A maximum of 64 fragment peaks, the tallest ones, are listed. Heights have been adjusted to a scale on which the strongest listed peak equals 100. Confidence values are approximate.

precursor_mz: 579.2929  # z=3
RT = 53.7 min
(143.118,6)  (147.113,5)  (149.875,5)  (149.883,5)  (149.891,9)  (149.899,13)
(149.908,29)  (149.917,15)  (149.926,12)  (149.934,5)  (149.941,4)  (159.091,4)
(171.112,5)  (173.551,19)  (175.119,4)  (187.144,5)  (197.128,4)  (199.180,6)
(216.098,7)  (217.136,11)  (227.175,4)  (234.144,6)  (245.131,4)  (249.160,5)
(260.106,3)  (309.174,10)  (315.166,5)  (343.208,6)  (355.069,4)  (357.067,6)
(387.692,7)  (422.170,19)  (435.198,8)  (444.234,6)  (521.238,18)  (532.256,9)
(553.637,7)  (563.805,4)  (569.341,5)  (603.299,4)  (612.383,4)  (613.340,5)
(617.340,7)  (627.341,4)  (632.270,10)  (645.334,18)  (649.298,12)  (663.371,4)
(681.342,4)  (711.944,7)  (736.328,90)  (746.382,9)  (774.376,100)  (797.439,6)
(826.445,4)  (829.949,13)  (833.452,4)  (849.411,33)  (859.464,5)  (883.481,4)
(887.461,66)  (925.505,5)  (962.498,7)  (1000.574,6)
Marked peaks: 147.113 = y1 +K, 422.170 = y3 +C[+57.0215]D, 521.238 = y4 +V, 649.298 = y5 +Q, 736.328 = y6 +S, 849.411 = y7 +I, 962.498 = y8 +I, 435.198 = b3 +YRD, 532.256 = b4 +P, 645.334 = b5 +L, 774.376 = b6 +E, 387.692 = b6++, 887.461 = b7 +I, 444.234 = b7++, 632.270 = y5-NH3, 617.340 = a5, 746.382 = a6, 859.464 = a7, 199.180 = internal-II-CO, 216.098 = internal-SQ, 227.175 = internal-II, 260.106 = internal-VC[+57.0215], 315.166 = internal-SQV
Putative peptide: YRDPLEIISQVC[+57.0215]DK
Est. probability: 0.99
Molecular formula: C75H122N20O25S | Calculated mass: 1734.8611 Da | Bond coverage: 10 of 13 | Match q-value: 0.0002 | Species: Mus musculus | Measured neutral mass: 1734.857 Da | Residues the ladder does not order: Y1-D3, C12-D13

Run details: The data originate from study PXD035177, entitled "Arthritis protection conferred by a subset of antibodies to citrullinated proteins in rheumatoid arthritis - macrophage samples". Origin (species): Mus musculus. The study tests whether monoclonal anti-citrullinated protein antibodies from rheumatoid arthritis patients are pathogenic or protective in mouse arthritis models. For this dataset, proteins from LPS-stimulated mouse macrophages were immunoprecipitated with biotinylated monoclonal antibodies (E4, the L2 antibody and the E4 mutant) to compare which proteins each antibody binds. Sample details: material: macrophage protein extract; treatment: LPS stimulation overnight; dose: 500 ng/ml LPS; extract: immunoprecipitation with biotinylated monoclonal antibody. Protein cleavage by trypsin. Instrument: Orbitrap Fusion Lumos (fragmentation by HCD).